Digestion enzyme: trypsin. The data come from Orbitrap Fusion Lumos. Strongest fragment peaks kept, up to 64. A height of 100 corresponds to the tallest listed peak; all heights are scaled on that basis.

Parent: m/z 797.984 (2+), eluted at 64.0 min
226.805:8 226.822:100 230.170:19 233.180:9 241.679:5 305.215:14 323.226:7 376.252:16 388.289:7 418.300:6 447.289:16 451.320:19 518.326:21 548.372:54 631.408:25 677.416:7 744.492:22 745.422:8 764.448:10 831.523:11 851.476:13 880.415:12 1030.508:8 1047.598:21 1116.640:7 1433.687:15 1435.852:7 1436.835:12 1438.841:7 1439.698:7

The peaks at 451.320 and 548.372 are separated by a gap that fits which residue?
The spacing comes out at 97.052. That corresponds to proline (P), residue mass 97.053.

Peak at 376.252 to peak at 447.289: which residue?
Measured gap 71.037 versus residue mass 71.037: a match to alanine (A).

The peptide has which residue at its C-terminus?
Lysine (K)

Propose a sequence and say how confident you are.
[TMTpro]-AAALLSSEPK[TMTpro]
Assignment confidence: firm
Alternative assignments: n/a

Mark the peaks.
548.372 [y2] | 631.408 [b4] | 744.492 [b5] | 1047.598 [b8] | 518.326 [b3] | 451.320 [y1] | 447.289 [b2] | 376.252 [b1] | 305.215 [tag ion] | 851.476 [y5] | 831.523 [b6] | 764.448 [y4] | 677.416 [y3]

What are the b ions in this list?
b1, b2, b3, b4, b5, b6 and b8.

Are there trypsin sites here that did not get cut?
None.